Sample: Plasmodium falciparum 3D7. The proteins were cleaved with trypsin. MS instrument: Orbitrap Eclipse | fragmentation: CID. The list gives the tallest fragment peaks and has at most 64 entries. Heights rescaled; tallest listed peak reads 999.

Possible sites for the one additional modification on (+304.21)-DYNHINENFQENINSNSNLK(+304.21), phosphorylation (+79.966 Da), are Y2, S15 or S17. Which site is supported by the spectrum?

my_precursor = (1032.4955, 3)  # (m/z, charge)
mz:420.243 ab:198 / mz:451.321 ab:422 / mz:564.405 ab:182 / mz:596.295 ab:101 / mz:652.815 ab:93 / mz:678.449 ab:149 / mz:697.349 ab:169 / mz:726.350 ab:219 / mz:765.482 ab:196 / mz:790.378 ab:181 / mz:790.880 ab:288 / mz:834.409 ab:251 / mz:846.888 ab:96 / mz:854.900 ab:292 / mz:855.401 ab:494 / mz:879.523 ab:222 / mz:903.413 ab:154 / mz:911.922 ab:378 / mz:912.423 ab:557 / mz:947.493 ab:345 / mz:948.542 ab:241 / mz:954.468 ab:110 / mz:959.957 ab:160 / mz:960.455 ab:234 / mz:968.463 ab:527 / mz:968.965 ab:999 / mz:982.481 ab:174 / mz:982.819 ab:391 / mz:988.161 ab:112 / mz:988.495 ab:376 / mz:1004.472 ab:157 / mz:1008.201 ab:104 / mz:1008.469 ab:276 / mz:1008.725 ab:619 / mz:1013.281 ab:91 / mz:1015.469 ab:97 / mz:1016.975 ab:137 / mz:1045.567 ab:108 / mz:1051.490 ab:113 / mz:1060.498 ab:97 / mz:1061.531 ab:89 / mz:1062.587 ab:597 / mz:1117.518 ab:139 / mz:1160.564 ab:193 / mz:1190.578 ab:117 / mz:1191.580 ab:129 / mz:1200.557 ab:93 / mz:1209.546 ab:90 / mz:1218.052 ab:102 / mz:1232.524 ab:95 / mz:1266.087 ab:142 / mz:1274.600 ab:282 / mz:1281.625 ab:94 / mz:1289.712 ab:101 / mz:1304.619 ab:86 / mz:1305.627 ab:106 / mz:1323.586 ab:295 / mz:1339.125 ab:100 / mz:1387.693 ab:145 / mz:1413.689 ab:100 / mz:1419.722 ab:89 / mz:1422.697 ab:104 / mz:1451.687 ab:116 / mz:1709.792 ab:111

Compatible with y4 at 765.482 and y5 at 879.523: S15. Not compatible: S17. Ion(s) b12^2 at 911.922, b5 at 947.493 and b13^2 at 968.463: match for S15, no match for Y2. The modification is located at S15, i.e. (+304.21)-DYNHINENFQENINS(+79.97)NSNLK(+304.21).

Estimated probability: 98%
Peak labels: 451.321 y1, 564.405 y2, 678.449 y3, 765.482 y4, 879.523 y5, 1160.564 y7, 1387.693 y9, 420.243 b1, 697.349 b3, 834.409 b4, 947.493 b5, 1061.531 b6, 1190.578 b7, 1304.619 b8, 652.815 b8^2, 1451.687 b9, 726.350 b9^2, 790.378 b10^2, 854.900 b11^2, 911.922 b12^2, 968.463 b13^2, 948.542 y6-H3PO4, 1062.587 y7-H3PO4, 1289.712 y9-H3PO4, 903.413 b12-NH3^2, 959.957 b13-NH3^2, 1016.975 b14-NH3^2, 790.880 b10^2 M+1, 855.401 b11^2 M+1, 912.423 b12^2 M+1, 960.455 b13-NH3^2 M+1, 968.965 b13^2 M+1, 1191.580 b7 M+1, 1305.627 b8 M+1